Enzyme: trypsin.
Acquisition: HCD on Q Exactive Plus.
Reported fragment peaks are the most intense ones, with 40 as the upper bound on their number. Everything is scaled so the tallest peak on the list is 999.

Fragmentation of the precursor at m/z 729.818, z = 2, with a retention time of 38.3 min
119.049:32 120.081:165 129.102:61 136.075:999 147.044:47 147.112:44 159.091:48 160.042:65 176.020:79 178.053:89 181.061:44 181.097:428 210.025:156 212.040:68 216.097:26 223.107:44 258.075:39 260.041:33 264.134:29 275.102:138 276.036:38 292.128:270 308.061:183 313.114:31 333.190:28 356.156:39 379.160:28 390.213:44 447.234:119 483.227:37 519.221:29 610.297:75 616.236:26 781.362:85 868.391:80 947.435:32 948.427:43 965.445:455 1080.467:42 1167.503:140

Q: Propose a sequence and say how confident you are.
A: YQSDPSGNYGGWK
Certainty: 99%

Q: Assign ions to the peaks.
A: {"y1": 147.112, "y2": 333.190, "y3": 390.213, "y4": 447.234, "y5": 610.297, "y7": 781.362, "y8": 868.391, "y9": 965.445, "y9^2": 483.227, "y10": 1080.467, "y11": 1167.503, "b2": 292.128, "b3": 379.160, "y1-H2O": 129.102, "y9-H2O": 947.435, "y9-NH3": 948.427, "b2-NH3": 275.102, "a2": 264.134, "QS internal": 216.097, "PSGN internal": 356.156, "PSGNY internal": 519.221, "imm. Y": 136.075, "imm. W": 159.091}

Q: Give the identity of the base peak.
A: The identity of the m/z 136.075 peak is imm. Y: the immonium ion of tyrosine.

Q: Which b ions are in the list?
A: b2 and b3.

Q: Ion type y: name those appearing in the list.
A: y1, y2, y3, y4, y5, y7, y8, y9, y10 and y11.

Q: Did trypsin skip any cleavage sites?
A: Zero missed sites.